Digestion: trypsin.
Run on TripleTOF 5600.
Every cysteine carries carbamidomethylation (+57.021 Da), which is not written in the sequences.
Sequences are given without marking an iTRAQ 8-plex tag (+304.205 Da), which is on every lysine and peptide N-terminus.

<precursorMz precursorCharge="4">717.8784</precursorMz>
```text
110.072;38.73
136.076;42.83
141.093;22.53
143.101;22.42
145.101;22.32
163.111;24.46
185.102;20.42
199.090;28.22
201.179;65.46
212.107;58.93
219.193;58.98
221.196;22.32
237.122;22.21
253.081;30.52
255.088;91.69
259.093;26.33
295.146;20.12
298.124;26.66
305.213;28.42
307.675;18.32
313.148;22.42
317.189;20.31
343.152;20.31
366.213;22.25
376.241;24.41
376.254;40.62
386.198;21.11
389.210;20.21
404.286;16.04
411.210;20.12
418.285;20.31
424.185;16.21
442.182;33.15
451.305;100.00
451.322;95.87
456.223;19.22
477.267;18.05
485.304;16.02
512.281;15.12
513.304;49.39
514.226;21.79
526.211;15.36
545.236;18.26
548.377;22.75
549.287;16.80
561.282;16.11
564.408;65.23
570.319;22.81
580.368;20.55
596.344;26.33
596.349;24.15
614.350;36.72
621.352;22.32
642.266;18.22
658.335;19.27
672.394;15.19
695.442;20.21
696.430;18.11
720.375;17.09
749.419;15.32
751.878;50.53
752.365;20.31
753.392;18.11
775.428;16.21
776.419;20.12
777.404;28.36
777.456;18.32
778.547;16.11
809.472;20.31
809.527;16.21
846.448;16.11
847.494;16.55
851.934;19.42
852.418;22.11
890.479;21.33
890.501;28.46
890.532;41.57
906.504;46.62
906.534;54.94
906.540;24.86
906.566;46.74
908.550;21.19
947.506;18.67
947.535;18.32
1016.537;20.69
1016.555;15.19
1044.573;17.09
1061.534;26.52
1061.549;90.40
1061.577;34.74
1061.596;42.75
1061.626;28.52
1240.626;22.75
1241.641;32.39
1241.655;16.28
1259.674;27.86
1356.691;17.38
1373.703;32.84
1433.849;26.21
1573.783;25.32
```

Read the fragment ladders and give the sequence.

The neutral mass is 2867.484 Da for the 4+ precursor at m/z 717.8784.

y series, read from the C-terminus, beginning at water plus a proton (19.018):
y1 451.322: +432.304 = K(+304.21)
y2 564.408: +113.086 = L/I
y3 695.442: +131.034 = M
y4 809.472: +114.030 = N
y5 906.540: +97.068 = P
From the end of the y ladder to the whole peptide (MH+): 1961.95 = a gap (residues unknown)

Beginning at a proton (1.007), read the b ions from the N-terminus:
b1 376.254: +375.247 = A with the terminal +304.21
b2 513.304: +137.050 = H
b3 614.350: +101.046 = T
b4 777.404: +163.054 = Y
b5 890.501: +113.097 = L/I
b6 947.535: +57.034 = G
b7 1061.577: +114.042 = N
b9 1259.674: +198.097 = a gap that may be P + T (this step gives no order)
b10 1373.703: +114.029 = N
b12 1573.783: +200.080 = a gap that may be A + E (this step gives no order)

b 1573.783 plus y 906.540 differs from the neutral mass plus two protons by 389.18 = a gap (residues unknown)

What the steps support is AHTYLGN[198.097 Da]N[200.080 Da][389.18 Da]PNMLK; they leave the rest open. I and L are not distinguished.

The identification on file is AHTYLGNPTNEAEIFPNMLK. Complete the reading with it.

- PT: calculated 198.100, observed 198.097
- EA: calculated 200.080, observed 200.080
- EIF: calculated 389.195, observed 389.18
The whole peptide comes to 2867.510 Da, against 2867.484 measured.

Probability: 0.99
Peak labels: 110.072 -> imm. H, 136.076 -> imm. Y, 305.213 -> intact tag, 313.148 -> internal NPT, 376.254 -> b1, 389.210 -> b4^2+, 451.322 -> y1, 456.223 -> internal PNML, 485.304 -> a2, 513.304 -> b2, 564.408 -> y2, 596.344 -> b3-H2O, 614.350 -> b3, 695.442 -> y3, 749.419 -> a4, 751.878 -> b11^2+, 777.404 -> b4, 809.472 -> y4, 851.934 -> b13^2+, 890.501 -> b5, 906.540 -> y5, 947.535 -> b6, 1061.577 -> b7, 1241.655 -> b9-H2O, 1259.674 -> b9, 1356.691 -> b10-NH3, 1373.703 -> b10, 1573.783 -> b12